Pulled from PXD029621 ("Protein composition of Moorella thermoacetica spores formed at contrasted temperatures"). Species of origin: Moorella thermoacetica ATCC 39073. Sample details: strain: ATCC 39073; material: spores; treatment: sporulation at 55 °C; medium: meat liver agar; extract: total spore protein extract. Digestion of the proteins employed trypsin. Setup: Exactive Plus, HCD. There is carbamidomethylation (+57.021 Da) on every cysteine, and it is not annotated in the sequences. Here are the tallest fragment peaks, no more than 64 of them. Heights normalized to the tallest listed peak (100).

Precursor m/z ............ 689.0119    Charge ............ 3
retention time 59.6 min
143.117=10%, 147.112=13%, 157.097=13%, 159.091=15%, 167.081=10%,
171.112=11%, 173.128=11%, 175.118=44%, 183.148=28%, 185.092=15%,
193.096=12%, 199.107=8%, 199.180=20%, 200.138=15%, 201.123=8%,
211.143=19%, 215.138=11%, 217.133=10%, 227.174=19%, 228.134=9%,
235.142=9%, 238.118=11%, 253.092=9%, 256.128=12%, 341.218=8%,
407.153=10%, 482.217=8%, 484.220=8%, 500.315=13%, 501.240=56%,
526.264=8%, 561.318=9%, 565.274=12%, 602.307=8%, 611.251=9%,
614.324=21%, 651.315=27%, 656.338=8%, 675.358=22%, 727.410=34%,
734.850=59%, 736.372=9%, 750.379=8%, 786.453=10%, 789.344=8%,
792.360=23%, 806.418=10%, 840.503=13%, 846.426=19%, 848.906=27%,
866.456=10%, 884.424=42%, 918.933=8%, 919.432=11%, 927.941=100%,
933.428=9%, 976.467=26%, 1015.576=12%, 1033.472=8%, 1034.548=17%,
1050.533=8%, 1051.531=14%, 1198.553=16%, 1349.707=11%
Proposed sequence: LPSALDNRPLTFEEFCR (almost certain, 99%)
Mods: only the fixed ones | Backbone bonds with an ion: 9 of 16 | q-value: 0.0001 | Neutral mass: 2064.014 Da | Order not fixed by the main ion series: N7-R8, P9-E14, F15-C16
Fragment ions: {"175.118": "y1", "183.148": "a2", "211.143": "b2", "238.118": "int. PSA-H2O", "256.128": "int. PSA", "482.217": "y3", "651.315": "y16^3+", "734.850": "y11^2+", "792.360": "y12^2+", "848.906": "y13^2+", "884.424": "y14^2+", "918.933": "y15-H2O^2+", "919.432": "y15-NH3^2+", "927.941": "y15^2+", "976.467": "y16^2+", "1198.553": "y9"}